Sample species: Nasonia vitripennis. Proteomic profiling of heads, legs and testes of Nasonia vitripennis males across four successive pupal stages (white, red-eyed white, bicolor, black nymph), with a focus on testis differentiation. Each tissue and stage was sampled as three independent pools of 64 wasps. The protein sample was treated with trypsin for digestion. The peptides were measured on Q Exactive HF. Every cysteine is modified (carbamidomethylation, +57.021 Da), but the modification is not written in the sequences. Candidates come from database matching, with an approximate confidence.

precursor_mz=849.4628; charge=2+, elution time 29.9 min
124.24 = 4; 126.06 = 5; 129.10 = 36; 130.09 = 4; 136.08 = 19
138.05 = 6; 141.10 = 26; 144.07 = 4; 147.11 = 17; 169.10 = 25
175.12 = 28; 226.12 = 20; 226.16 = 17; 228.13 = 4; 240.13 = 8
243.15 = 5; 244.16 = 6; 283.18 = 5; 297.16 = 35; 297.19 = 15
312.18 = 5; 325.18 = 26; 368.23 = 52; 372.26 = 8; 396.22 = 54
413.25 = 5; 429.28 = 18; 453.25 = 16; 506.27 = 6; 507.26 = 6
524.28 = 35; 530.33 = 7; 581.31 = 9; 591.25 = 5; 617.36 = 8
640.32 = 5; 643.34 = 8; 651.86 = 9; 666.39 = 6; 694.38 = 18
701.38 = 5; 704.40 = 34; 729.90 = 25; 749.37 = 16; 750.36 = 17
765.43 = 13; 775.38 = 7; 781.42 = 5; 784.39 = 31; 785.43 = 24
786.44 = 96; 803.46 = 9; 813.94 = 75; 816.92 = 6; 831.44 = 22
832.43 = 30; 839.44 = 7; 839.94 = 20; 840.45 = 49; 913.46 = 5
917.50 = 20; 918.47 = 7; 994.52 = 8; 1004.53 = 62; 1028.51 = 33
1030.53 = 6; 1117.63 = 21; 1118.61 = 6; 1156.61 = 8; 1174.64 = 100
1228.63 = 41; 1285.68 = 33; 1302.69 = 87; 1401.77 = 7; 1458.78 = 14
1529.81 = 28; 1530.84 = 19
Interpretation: APAGVQGLSNVSSTGPKK
Chance of being right: 99%
Modified residues: none | Elemental formula: C72H124N22O25 | Precursor mass error: +0.1 ppm | Bonds covered: 16 of 17 | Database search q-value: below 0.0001 | Source protein: SWI/SNF complex subunit SMARCC2 (A0A7M7H7W5) | Protein's organism: Nasonia vitripennis | Measured neutral mass: 1696.911 Da
Peak assignments: 129.10 is y1-H2O; 130.09 is y1-NH3; 141.10 is a2; 147.11 is y1; 169.10 is b2; 226.12 is internal-PAG; 226.16 is internal-PK; 228.13 is internal-VQ; 240.13 is b3; 283.18 is internal-GPK; 297.16 is b4; 325.18 is internal-PAGV; 368.23 is a5; 372.26 is y3; 396.22 is b5; 429.28 is y4; 453.25 is internal-PAGVQ; 506.27 is b6-H2O; 507.26 is b6-NH3; 524.28 is b6; 530.33 is y5; 581.31 is b7; 617.36 is y6; 643.34 is y13-NH3++; 651.86 is y13++; 666.39 is a8; 694.38 is b8; 701.38 is y14++; 704.40 is y7; 729.90 is y15++; 765.43 is y16++; 781.42 is b9; 786.44 is y8-NH3; 803.46 is y8; 813.94 is y17++; 840.45 is precursor-H2O++; 917.50 is y9; 994.52 is b11; 1004.53 is y10; 1117.63 is y11; 1174.64 is y12; 1285.68 is y13-NH3; 1302.69 is y13; 1401.77 is y14; 1458.78 is y15; 1529.81 is y16